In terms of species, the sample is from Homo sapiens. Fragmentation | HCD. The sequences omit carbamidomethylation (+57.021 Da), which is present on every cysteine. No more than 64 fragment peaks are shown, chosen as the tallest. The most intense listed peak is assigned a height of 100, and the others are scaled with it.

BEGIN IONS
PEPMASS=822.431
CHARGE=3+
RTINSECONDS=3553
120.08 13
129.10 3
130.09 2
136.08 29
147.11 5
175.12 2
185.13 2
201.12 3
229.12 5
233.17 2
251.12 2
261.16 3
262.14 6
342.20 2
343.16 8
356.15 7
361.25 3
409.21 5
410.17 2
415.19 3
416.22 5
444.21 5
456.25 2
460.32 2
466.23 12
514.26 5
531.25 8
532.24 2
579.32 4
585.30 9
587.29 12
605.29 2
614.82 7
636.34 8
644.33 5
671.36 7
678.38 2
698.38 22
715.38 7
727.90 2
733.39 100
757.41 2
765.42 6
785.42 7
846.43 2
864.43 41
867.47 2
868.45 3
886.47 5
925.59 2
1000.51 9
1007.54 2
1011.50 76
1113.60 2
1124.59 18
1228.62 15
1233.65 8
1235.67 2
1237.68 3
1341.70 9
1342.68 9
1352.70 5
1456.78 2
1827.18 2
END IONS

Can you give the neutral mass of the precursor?
2464.271 Da, found by subtracting 1.00728 from the m/z and multiplying the difference by 3.

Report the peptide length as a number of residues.
The peptide is 23 residues long.

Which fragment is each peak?
y7 (733.39); y9 (1011.50); y8 (864.43); b6 (698.38); y10 (1124.59); b12 (1228.62); immonium F (120.08); y4 (466.23); int PGLGFD (587.29); b13 (1341.70); b10 (1000.51); b5 (585.30); int GGLD (343.16); y6 (636.34); b7 (785.42); y7-H2O (715.38); b12^2+ (614.82); b13^2+ (671.36); y2 (262.14); b4 (514.26); y1 (147.11); y3 (409.21); b8 (886.47); y12 (1352.70); int LD (229.12); y5 (579.32); y1-H2O (129.10); y11 (1237.68); int IF (261.16); b8-H2O (868.45); int LS (201.12); int REE (415.19); y8-H2O (846.43); int LDL (342.20); b11 (1113.60); int IF-CO (233.17); y1-NH3 (130.09); b14^2+ (727.90); int AL (185.13)

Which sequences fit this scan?
VREEALSTGGLDLIFMPGLGFDK
Probability correct: 99%
Runners-up: none

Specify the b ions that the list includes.
b4, b5, b6, b7, b8, b10, b11, b12, b13 and b14.

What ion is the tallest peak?
The peak at m/z 733.39 is assigned to y7, which represents the last 7 residues (PGLGFDK), charge 1+.

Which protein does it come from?
5-formyltetrahydrofolate cyclo-ligase (MTHFS, P49914), residues 119 to 141.